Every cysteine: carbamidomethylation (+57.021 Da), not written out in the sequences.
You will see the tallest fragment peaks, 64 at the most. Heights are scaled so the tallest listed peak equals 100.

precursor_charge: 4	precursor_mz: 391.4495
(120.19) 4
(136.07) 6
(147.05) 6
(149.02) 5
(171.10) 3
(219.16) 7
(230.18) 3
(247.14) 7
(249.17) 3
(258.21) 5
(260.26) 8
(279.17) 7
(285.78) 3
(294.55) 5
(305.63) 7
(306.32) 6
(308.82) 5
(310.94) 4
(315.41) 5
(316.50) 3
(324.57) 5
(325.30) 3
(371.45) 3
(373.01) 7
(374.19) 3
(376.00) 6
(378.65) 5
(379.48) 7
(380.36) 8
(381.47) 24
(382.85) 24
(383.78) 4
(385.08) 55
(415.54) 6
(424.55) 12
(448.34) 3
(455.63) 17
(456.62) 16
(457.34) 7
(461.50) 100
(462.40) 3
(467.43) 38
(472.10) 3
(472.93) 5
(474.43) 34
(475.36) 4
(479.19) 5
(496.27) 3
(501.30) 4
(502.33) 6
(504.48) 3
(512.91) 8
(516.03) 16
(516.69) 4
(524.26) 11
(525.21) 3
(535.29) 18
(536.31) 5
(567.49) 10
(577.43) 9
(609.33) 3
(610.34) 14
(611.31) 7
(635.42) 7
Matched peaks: y6++ 381.47; y7++ 474.43; y9++ 567.49; y10+++ 424.55; y11+++ 467.43; F immonium 120.19
Hits:
* YEHGEWLRPTFK (very high)
Chemical formula: C74H103N19O19 | Mass error: +0.7 ppm | Bond coverage: 5 of 11 | Order not fixed by the main ion series: G4-E5, L7-K12

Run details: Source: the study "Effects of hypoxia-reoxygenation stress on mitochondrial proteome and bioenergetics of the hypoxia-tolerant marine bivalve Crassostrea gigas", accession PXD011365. Derived from Magallana gigas. Conditions of this sample: material: gill mitochondria; extract: phosphoprotein-enriched mitochondrial proteins. Digest: trypsin. Fragment m/z values are accurate only to about 0.5.